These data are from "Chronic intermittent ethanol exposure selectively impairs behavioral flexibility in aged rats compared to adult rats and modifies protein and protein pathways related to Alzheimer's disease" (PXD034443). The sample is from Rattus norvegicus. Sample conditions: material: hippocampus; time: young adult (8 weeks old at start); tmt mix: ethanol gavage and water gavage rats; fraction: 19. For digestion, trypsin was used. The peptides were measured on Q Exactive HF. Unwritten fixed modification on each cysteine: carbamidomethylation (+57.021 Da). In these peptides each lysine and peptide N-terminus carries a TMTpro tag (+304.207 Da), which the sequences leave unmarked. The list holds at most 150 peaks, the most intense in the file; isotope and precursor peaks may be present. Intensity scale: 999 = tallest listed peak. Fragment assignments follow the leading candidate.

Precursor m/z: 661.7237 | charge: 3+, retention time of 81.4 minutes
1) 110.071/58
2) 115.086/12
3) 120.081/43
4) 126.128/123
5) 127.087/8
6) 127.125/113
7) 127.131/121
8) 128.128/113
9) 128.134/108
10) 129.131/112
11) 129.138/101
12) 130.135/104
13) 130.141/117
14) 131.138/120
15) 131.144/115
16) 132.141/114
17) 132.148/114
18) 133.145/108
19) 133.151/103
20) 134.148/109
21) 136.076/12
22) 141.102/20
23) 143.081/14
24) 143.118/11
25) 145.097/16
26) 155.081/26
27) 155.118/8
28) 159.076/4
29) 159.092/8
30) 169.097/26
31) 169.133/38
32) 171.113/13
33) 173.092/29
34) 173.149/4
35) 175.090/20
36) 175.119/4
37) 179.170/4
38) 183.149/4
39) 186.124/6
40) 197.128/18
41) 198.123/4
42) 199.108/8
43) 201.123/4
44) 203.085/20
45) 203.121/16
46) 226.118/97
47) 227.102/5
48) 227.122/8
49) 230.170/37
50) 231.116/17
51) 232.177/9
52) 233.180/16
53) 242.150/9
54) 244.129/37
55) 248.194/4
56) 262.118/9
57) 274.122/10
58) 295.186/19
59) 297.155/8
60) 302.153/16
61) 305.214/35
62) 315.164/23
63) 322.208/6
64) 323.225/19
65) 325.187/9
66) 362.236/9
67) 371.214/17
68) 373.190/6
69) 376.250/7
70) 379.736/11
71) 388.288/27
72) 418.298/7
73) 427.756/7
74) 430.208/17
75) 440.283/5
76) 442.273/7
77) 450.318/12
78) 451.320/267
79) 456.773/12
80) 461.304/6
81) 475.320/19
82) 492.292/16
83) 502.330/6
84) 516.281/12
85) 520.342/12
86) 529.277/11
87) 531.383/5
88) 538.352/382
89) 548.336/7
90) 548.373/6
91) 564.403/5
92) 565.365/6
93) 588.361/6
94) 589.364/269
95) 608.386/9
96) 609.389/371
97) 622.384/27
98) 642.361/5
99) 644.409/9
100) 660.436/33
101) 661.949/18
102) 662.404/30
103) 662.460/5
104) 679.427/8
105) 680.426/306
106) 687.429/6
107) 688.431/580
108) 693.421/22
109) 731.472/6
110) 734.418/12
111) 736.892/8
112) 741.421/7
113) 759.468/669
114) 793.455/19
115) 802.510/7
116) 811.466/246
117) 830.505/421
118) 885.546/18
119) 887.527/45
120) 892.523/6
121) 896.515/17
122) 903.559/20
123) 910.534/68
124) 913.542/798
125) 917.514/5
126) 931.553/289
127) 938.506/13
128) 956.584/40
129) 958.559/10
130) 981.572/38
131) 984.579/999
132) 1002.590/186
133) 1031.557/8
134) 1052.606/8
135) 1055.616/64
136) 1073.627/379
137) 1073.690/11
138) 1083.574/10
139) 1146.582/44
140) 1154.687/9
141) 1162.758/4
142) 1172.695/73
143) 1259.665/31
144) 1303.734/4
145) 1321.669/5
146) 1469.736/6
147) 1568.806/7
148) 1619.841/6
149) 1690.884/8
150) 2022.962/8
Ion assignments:
m/z 115.086: internal-AA-CO
m/z 126.128: tag reporter
m/z 127.125: tag reporter
m/z 127.131: tag reporter
m/z 128.128: tag reporter
m/z 128.134: tag reporter
m/z 129.131: tag reporter
m/z 129.138: tag reporter
m/z 130.135: tag reporter
m/z 130.141: tag reporter
m/z 131.138: tag reporter
m/z 131.144: tag reporter
m/z 132.141: tag reporter
m/z 132.148: tag reporter
m/z 133.145: tag reporter
m/z 133.151: tag reporter
m/z 134.148: tag reporter
m/z 143.081: internal-AA
m/z 143.118: internal-VA-CO
m/z 145.097: internal-AT-CO
m/z 155.081: internal-AT-H2O
m/z 159.076: internal-AS
m/z 171.113: internal-VA
m/z 173.092: internal-AT
m/z 175.090: internal-MA-CO
m/z 203.085: internal-MA
m/z 203.121: internal-VM-CO
m/z 226.118: internal-AAT-H2O
m/z 227.122: internal-AAT-H2O isotope
m/z 231.116: internal-VM
m/z 242.150: internal-VAA
m/z 244.129: internal-AAT
m/z 274.122: internal-MAA
m/z 302.153: internal-AVM
m/z 305.214: tag ion
m/z 315.164: internal-AATA
m/z 362.236: b1
m/z 373.190: internal-AAVM
m/z 451.320: y1
m/z 475.320: b2
m/z 520.342: y2-H2O
m/z 538.352: y2
m/z 589.364: b3
m/z 609.389: y3
m/z 660.436: a4
m/z 680.426: y4
m/z 688.431: b4
m/z 731.472: a5
m/z 759.468: b5
m/z 793.455: y5-H2O
m/z 802.510: a6
m/z 811.466: y5
m/z 830.505: b6
m/z 892.523: y6-H2O
m/z 903.559: a7
m/z 910.534: y6
m/z 913.542: b7-H2O
m/z 931.553: b7
m/z 981.572: y7
m/z 984.579: b8-H2O
m/z 1002.590: b8
m/z 1052.606: y8
m/z 1055.616: b9-H2O
m/z 1073.627: b9
m/z 1154.687: b10-H2O
m/z 1172.695: b10
m/z 1303.734: b11
Possible identities:
1. GLNVAATAAVMAASK | confident, 99%
Mods: only the fixed ones
Molecular formula: C74[13C]14H153N19[15N]4O25S
Explained intensity: 89%
Protein's organism: Rattus norvegicus
Stretches of unproven order: none